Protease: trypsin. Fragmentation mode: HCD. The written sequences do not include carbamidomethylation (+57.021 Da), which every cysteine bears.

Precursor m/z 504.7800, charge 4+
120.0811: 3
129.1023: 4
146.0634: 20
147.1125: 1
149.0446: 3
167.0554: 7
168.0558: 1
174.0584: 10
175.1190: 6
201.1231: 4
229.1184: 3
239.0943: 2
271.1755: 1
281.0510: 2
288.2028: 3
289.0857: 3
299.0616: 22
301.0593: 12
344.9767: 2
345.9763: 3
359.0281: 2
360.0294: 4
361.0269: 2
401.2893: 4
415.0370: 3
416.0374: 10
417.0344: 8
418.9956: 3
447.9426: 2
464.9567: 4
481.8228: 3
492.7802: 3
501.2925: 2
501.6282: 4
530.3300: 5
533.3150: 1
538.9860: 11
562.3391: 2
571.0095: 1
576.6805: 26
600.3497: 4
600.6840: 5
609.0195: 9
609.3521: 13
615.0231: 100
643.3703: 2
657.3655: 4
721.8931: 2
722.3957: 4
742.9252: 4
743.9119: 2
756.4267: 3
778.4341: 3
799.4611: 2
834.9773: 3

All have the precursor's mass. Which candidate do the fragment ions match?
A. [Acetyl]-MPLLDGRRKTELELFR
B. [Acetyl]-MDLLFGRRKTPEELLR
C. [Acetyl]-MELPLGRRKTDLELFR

Result: B, [Acetyl]-MDLLFGRRKTPEELLR. Looking at matched b and y ions, we get 3 for A, 11 for B and 3 for C.

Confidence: almost certain
Annotation: 120.0811: F immonium, 146.0634: a1, 174.0584: b1, 175.1190: y1, 201.1231: int(DL-CO), 229.1184: int(DL), 271.1755: y2-NH3, 288.2028: y2, 289.0857: b2, 401.2893: y3, 501.2925: y12(3+), 501.6282: y12(3+) isotope, 530.3300: y4, 538.9860: y13(3+), 576.6805: y14(3+), 615.0231: y15(3+), 742.9252: y12-NH3(2+), 756.4267: y6, 799.4611: y13-NH3(2+)